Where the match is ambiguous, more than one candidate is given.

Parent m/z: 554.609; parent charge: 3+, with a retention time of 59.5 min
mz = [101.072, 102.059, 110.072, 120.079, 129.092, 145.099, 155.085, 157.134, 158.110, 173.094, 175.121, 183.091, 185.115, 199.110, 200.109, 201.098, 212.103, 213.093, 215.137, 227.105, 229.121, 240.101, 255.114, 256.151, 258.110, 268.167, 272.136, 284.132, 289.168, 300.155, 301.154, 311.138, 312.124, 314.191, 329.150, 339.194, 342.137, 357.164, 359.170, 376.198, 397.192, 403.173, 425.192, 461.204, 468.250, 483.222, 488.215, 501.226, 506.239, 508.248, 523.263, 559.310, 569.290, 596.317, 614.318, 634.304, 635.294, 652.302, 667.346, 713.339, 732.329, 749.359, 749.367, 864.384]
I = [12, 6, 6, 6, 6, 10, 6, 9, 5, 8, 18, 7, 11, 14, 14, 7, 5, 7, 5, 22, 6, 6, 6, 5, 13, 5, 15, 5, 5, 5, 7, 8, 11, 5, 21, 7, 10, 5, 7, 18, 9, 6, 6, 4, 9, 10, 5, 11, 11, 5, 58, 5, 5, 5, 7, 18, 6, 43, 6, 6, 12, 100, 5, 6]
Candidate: TAQEALAIDPEFSNR (secure, 99%)
Modified residues: none | Formula: C71H112N20O26 | Cleavages seen: 11 of 14 | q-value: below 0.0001 | Protein: ABC-type transporter, ATPase component (Cgl1562, Q8NQ77) | Observed mass: 1660.805 Da | Residues whose order the peaks leave open: T1-A2, E4-A5, A7-I8
Fragment assignments:
101.07: Q immonium
120.08: F immonium
145.10: a_2
155.09: b_2-H2O
173.09: b_2
175.12: y_1
199.11: internal PE-CO
227.11: internal PE
229.12: internal ID
240.10: internal QE-H2O
258.11: internal QE
272.14: y_2-NH3
289.17: y_2
300.16: internal AID
301.15: b_3
359.17: y_3-NH3
376.20: y_3
461.20: internal PEFS
483.22: b_5-H2O
501.23: b_5
506.24: y_4-NH3
523.26: y_4
596.32: b_6-H2O
614.32: b_6
634.30: y_5-H2O
635.29: y_5-NH3
652.30: y_5
667.35: b_7-H2O
732.33: y_6-NH3
749.36: y_6
864.38: y_7

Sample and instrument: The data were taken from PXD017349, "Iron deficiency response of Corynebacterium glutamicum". Sample organism: Corynebacterium glutamicum ATCC 13032. Sample details: strain: ATCC 13032; genotype: wild type; material: cells; medium: glucose minimal medium; time: late exponential phase; treatment: regular iron; dose: 36 µM iron. Proteins were cut into peptides with trypsin. Acquisition instrument: TripleTOF 6600.